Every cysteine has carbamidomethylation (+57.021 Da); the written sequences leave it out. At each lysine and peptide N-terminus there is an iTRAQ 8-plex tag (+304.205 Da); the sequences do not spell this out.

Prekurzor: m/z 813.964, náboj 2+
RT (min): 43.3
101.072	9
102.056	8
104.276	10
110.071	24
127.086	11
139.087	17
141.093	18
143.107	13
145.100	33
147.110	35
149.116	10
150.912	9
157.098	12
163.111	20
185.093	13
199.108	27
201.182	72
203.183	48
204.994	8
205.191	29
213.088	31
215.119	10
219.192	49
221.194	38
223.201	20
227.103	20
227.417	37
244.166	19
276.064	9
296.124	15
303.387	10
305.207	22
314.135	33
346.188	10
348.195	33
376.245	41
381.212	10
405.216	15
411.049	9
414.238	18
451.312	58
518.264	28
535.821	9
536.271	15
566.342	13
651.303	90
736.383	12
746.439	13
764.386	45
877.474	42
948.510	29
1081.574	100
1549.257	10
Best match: ACDILAIDK
Estimated probability: 0.99
Calculated monoisotopic mass: 1625.9272 Da
Share of listed intensity explained: 27%
Backbone bonds with an ion: 8 of 8
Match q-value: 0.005
Order not fixed by the main ion series: none
Peak labels: b3 = 651.303 | y1 = 451.312 | b4 = 764.386 | b5 = 877.474 | b1 = 376.245 | b6 = 948.510 | b2-H2O = 518.264 | b2 = 536.271 | y2 = 566.342

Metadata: The sample under study is from Capra hircus. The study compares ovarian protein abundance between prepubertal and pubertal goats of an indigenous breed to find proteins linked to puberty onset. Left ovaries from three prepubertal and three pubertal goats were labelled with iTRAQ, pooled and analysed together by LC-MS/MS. The sample: strain: Anhui white goat; material: ovary; itraq mix: prepubertal and pubertal ovaries. Cleaved with trypsin. Recorded on Q Exactive HF.